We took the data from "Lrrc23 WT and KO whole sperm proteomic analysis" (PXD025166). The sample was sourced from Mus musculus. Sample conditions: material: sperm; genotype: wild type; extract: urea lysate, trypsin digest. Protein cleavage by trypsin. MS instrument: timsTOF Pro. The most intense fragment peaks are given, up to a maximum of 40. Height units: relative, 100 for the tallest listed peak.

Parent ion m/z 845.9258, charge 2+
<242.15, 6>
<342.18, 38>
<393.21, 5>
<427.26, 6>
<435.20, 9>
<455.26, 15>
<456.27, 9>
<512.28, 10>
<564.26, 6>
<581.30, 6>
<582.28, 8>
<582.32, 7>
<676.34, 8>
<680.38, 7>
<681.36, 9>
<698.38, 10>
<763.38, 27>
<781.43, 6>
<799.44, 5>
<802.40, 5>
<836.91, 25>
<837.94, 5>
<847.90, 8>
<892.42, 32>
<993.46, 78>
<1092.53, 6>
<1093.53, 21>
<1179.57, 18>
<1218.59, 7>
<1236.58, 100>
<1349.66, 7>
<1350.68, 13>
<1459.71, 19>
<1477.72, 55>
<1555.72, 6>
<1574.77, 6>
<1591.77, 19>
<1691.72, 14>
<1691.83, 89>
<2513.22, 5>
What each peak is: none
Best hit: unassigned
Observed mass: 1689.837 Da